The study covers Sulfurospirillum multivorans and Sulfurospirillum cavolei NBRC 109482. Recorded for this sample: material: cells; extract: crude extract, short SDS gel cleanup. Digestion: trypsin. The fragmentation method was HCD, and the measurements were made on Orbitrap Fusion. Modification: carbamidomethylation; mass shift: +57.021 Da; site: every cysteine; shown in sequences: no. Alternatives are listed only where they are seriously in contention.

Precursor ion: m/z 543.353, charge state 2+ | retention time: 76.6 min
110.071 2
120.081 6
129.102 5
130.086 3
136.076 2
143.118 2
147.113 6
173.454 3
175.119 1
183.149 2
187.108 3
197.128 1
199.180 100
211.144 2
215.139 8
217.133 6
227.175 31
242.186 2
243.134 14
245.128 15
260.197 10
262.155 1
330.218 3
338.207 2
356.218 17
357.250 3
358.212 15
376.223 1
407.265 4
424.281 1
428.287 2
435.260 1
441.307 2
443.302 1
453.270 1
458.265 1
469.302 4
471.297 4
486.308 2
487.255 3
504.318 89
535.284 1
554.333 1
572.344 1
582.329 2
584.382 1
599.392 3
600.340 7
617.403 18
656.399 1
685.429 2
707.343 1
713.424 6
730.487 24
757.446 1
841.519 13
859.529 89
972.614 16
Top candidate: IIELLPFIK (almost certain, 99%)
PTMs: none
Molecular formula: C55H92N10O12
Intensity explained: 89%
Bonds covered: 8 of 8
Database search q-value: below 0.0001
Protein match: CRISPR-associated protein, Cas5, TM1800 family (SMUL_1143, A0AA86ALG8)
Position in protein: 171-179
Species: Sulfurospirillum multivorans
Identified fragments: y(1) (147.113); y(2) (260.197); y(3) (407.265); y(4) (504.318); y(5) (617.403); y(6) (730.487); y(7) (859.529); y(8) (972.614); b(2) (227.175); b(3) (356.218); b(4) (469.302); y(1)-H2O (129.102); y(1)-NH3 (130.086); y(2)-H2O (242.186); y(4)-H2O (486.308); y(7)-H2O (841.519); b(3)-H2O (338.207); a(2) (199.180); a(4) (441.307); internal-LP-CO (183.149); internal-LP (211.144); internal-IE-CO (215.139); internal-PF-CO (217.133); internal-IE (243.134); internal-PF (245.128); internal-LPF (358.212); internal-ELLP (453.270); internal-LLPF (471.297); immonium F (120.081)